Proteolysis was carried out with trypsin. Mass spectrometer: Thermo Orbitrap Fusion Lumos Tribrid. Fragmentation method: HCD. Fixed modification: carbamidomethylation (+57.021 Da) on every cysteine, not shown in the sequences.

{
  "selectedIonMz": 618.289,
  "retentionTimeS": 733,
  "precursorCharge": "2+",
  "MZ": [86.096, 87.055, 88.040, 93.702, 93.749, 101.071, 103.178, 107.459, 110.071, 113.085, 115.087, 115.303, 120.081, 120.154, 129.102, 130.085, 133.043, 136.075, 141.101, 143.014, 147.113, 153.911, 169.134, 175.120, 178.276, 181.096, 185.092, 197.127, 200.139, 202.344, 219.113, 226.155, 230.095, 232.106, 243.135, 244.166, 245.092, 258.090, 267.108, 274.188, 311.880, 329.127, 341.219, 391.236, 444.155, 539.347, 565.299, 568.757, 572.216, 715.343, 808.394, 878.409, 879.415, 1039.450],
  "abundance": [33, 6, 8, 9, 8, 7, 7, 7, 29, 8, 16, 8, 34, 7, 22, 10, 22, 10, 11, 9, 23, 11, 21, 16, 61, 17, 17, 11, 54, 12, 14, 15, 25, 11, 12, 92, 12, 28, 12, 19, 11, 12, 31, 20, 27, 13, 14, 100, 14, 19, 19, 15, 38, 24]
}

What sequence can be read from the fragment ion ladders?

Precursor neutral mass is 1234.563 Da (m/z 618.289, charge state 2+).

y series, reading in from the C-terminus, initial value water plus a proton (19.018):
y1 147.113: +128.095 = K
y2 244.166: +97.053 = P
y3 391.236: +147.070 = F
y5 565.299: +174.063 = a mass that would fit S + S
y7 808.394: +243.095 = possibly D + Q, or E + N, or G + W
y8 879.415: +71.021 = A
y9 1039.450: +160.035 = C(+57.02)
What remains between the final y ion and the whole peptide (MH+)? 196.12 = possibly P + V

These singly charged ions give only part of the sequence: [gap 196.12]CA[gap 243.095][gap 174.063]FPK.

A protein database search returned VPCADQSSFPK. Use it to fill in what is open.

VP weighs 196.121, for the gap of 196.12.
DQ weighs 243.086, for the gap of 243.095.
SS weighs 174.064, for the gap of 174.063.
Peptide mass: 1234.565 Da (calculated).

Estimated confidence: 99%
Marked peaks: 88.040 = imm D, 101.071 = imm Q, 120.081 = imm F, 129.102 = y1-H2O, 130.085 = y1-NH3, 133.043 = imm C(cam), 147.113 = y1, 169.134 = a2, 197.127 = b2, 226.155 = y2-H2O, 244.166 = y2, 329.127 = int PCA, 391.236 = y3, 444.155 = int PCAD, 565.299 = y5, 568.757 = y10(2+), 572.216 = int PCADQ, 808.394 = y7, 879.415 = y8, 1039.450 = y9